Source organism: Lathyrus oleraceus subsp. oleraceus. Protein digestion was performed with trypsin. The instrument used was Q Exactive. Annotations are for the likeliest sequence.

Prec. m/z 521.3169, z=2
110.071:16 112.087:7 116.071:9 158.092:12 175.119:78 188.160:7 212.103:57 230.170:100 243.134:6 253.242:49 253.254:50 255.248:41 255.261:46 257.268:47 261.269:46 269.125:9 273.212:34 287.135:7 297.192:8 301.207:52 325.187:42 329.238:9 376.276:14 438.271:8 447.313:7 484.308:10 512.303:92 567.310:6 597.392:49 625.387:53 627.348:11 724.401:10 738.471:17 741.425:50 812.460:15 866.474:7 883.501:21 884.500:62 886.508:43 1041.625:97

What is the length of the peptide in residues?
A total of 7 residues.

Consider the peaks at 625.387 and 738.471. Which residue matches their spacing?
Peak-to-peak difference 113.084; matches leucine or isoleucine (L/I), residue mass 113.084.

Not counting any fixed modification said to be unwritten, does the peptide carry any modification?
Yes, the peptide bears a TMT 6/10/11-plex tag on the N-terminus.

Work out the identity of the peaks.
230.170 → tag ion
1041.625 → p
512.303 → b3
175.119 → y1
625.387 → b4
301.207 → b1
741.425 → y6
597.392 → a4
325.187 → internal PNI
273.212 → a1
738.471 → b5
158.092 → y1-NH3
627.348 → y5-NH3
484.308 → a3
724.401 → y6-NH3
438.271 → internal PNIL
287.135 → y2-NH3
112.087 → immonium R-NH3
567.310 → internal PNILE

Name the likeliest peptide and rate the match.
  [+229.1629]-APNILER (very strong)